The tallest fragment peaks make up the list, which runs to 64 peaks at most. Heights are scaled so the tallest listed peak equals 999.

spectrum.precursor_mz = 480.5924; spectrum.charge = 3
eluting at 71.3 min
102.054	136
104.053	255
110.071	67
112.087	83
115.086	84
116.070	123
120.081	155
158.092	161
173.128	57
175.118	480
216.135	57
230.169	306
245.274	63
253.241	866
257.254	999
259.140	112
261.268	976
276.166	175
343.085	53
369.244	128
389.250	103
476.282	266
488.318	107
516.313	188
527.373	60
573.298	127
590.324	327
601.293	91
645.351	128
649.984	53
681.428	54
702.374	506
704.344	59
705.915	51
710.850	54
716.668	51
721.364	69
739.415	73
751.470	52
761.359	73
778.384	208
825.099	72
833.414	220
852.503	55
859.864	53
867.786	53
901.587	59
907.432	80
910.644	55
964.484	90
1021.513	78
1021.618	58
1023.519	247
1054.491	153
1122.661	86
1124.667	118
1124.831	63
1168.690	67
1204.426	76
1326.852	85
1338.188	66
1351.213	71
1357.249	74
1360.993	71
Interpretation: [+229.1629]-RFEGMNSITR
Estimated confidence: 99%
PTMs: a TMT 6/10/11-plex tag on the N-terminus
Chemical formula: C58[13C]4H103N18[15N]O18S
Theoretical neutral mass: 1438.7554 Da
Share of listed intensity explained: 44%
Backbone bonds with an ion: 9 of 9
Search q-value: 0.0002
Species: Mytilus galloprovincialis
Measured neutral mass: 1438.755 Da
Residues the ladder does not order: none
Ions assigned:
b4-NH3: 702.374
y1: 175.118
y5: 590.324
whole tag: 230.169
y4: 476.282
imm(M): 104.053
b5-NH3: 833.414
y7: 778.384
b2-NH3: 516.313
y2: 276.166
y1-NH3: 158.092
imm(F): 120.081
y9: 1054.491
imm(E): 102.054
b3-NH3: 645.351
y5-NH3: 573.298
y2-NH3: 259.140
y3: 389.250
b6: 964.484
imm(R-NH3): 112.087
y8: 907.432
y7-NH3: 761.359
y6: 721.364
y6-NH3: 704.344

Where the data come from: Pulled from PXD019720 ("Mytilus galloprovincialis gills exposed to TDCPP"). The biological source of the sample is Mytilus galloprovincialis. Gill proteins extracted in urea/thiourea/CHAPS, pooled (4 gills), acetone-precipitated, reduced, alkylated, trypsin-digested, TMT6plex-labelled, high-pH reversed-phase fractionated (8 fractions); nanoLC-MS/MS on an LTQ Orbitrap Elite. Experimental condition: run type: fraction series; material: gills; mixed conditions: control, solvent control (acetone) and TDCPP 10 µg/L at 7 and 28 days; extract: high pH reversed-phase peptide fraction; fraction: fraction 6. Digested with trypsin. Instrument = LTQ Orbitrap Elite.